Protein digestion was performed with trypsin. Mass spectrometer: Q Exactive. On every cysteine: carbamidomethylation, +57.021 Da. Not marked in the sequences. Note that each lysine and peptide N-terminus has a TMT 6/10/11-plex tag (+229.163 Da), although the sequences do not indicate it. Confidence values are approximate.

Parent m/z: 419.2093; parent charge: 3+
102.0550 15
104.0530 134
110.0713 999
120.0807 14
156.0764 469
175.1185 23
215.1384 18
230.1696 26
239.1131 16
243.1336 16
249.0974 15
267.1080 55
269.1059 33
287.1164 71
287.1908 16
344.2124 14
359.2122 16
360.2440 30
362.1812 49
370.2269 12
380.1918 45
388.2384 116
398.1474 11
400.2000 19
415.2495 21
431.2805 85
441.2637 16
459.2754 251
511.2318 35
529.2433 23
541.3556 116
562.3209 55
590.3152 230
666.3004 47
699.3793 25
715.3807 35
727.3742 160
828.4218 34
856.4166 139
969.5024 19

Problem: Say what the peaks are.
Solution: 156.0764 [y1 +H], 287.1164 [y2 +M], 400.2000 [y3 +L], 529.2433 [y4 +E], 666.3004 [y5 +H], 287.1908 [b1 +G], 388.2384 [b2 +T], 459.2754 [b3 +A], 590.3152 [b4 +M], 727.3742 [b5 +H], 856.4166 [b6 +E], 969.5024 [b7 +L], 269.1059 [y2-H2O], 511.2318 [y4-H2O], 370.2269 [b2-H2O], 441.2637 [b3-H2O], 360.2440 [a2], 431.2805 [a3], 562.3209 [a4], 699.3793 [a5], 828.4218 [a6], 215.1384 [internal EL-CO], 239.1131 [internal HE-CO], 243.1336 [internal EL], 249.0974 [internal HE-H2O], 267.1080 [internal HE], 362.1812 [internal HEL-H2O], 380.1918 [internal HEL], 398.1474 [internal MHE], 102.0550 [E immonium], 104.0530 [M immonium], 110.0713 [H immonium], 230.1696 [tag ion]

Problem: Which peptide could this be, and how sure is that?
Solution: GTAMHELMH
Probability correct: 99%
Lower-ranked matches: none

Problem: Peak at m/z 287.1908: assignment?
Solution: Ion b1 is the peak at m/z 287.1908: the first residue (G), charge 1+.

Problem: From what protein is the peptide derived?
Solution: Metalloendopeptidase (NEMVEDRAFT_v1g172519, A7SNJ4), residues 110 to 118 (not unique: other genes encoding it, 1).

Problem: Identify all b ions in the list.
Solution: b1, b2, b3, b4, b5, b6 and b7.